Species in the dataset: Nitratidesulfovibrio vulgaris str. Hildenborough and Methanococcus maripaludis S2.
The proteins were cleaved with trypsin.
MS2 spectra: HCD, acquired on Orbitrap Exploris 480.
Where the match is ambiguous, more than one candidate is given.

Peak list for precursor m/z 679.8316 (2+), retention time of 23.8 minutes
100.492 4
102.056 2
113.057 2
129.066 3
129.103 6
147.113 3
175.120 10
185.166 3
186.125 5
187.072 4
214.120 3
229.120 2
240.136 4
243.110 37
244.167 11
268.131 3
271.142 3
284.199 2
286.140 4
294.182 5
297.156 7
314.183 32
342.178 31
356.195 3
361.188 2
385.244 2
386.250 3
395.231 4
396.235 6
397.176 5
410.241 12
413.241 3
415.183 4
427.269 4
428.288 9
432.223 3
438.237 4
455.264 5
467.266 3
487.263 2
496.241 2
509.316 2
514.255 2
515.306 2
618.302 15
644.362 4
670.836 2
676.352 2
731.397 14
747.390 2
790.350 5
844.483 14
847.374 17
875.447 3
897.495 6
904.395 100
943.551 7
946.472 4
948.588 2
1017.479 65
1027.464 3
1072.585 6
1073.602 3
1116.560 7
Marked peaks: {"b2": 129.066, "y1": 175.120, "internal NV-CO": 186.125, "internal NV": 214.120, "b3": 243.110, "internal GNV": 271.142, "a4": 314.183, "b4": 342.178, "y3": 361.188, "y8-H2O²⁺": 415.183, "a5": 427.269, "y4": 432.223, "b5-NH3": 438.237, "b5": 455.264, "y5": 618.302, "y7": 790.350, "y8": 847.374, "y9": 904.395, "y10": 1017.479}
Sequence: AGNVIGGGDWAADR
ID confidence: confident
PTMs: none
Calculated monoisotopic mass: 1357.6375 Da
Mass error: +8.2 ppm
Intensity explained: 63%
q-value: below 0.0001
Taxon: Nitratidesulfovibrio vulgaris
Order not fixed by the main ion series: A1-G2, G8-D9, A12-D13
Probable second peptide in the scan: EGVEVISSEPLAK/2 at m/z 679.37, with y1 147.113, b2 187.072, b3 286.140, y4 428.288, b5 514.255, y6 644.362, y7 731.397, y8 844.483, y9 943.551